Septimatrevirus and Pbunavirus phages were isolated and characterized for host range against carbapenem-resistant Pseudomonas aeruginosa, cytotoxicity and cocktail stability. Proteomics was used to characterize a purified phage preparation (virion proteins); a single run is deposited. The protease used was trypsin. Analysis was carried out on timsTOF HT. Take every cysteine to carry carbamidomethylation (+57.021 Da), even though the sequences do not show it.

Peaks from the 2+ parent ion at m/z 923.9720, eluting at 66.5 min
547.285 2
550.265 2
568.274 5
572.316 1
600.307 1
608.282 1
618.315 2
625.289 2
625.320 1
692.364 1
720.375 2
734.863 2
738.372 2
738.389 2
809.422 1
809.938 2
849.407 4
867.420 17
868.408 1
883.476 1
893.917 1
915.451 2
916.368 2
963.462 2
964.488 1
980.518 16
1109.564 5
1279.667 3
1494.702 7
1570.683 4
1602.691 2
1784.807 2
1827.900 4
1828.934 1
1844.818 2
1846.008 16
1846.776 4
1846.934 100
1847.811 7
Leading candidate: GDGPAGIGLEPPPANLTDR (fairly confident)
Measured neutral mass: 1845.929 Da
Stretches of unproven order: G1-G3, P4-I7, P12-A14, N15-R19
Peaks accounted for:
547.285 2 ?
550.265 2 b7-H2O
568.274 5 b7
572.316 1 ?
600.307 1 y5-H2O
608.282 1 ?
618.315 2 y5
625.289 2 b8
625.320 1 ?
692.364 1 ?
720.375 2 b9-H2O
734.863 2 ?
738.372 2 b9
738.389 2 ?
809.422 1 y16++
809.938 2 ?
849.407 4 b10-H2O
867.420 17 b10
868.408 1 ?
883.476 1 y8
893.917 1 ?
915.451 2 precursor-NH3++
916.368 2 ?
963.462 2 ?
964.488 1 b11
980.518 16 y9
1109.564 5 y10
1279.667 3 y12
1494.702 7 ?
1570.683 4 ?
1602.691 2 ?
1784.807 2 ?
1827.900 4 ?
1828.934 1 ?
1844.818 2 ?
1846.008 16 ?
1846.776 4 ?
1846.934 100 precursor
1847.811 7 ?